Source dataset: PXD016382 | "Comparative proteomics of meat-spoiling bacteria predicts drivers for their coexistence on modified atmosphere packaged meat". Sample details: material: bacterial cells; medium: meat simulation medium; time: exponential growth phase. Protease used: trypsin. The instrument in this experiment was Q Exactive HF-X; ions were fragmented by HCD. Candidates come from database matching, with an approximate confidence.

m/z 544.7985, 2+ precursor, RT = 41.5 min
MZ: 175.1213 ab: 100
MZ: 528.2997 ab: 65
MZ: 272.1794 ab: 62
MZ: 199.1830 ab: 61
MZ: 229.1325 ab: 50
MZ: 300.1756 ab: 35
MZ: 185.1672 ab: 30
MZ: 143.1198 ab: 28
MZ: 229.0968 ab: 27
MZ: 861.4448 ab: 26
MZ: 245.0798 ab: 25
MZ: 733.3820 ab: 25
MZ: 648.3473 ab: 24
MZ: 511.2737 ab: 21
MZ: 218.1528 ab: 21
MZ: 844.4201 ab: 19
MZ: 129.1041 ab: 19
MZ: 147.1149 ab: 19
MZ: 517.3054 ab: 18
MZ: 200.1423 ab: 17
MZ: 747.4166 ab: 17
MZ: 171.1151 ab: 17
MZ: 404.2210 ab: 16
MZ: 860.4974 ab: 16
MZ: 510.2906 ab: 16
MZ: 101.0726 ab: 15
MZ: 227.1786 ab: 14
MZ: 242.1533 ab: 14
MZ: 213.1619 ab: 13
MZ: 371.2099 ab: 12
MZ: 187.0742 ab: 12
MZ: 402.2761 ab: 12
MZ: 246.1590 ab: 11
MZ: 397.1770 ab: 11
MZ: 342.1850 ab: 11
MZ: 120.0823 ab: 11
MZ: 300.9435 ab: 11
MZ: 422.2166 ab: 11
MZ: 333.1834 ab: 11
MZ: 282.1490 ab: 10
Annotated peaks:
147.1149 → y1
402.2761 → y4
517.3054 → y5
648.3473 → y6
747.4166 → y7
860.4974 → y8
229.0968 → b2
342.1850 → b3
129.1041 → y1-H2O
Match: NNLVMN[+0.9840]AAIK
Estimated confidence: good, 90%
PTMs: deamidation on N6
Chemical formula: C46H81N13O15S
Mass error: +11.8 ppm
Explained intensity: 17%
Cleavages seen: 6 of 9
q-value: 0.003
Measured neutral mass: 1087.582 Da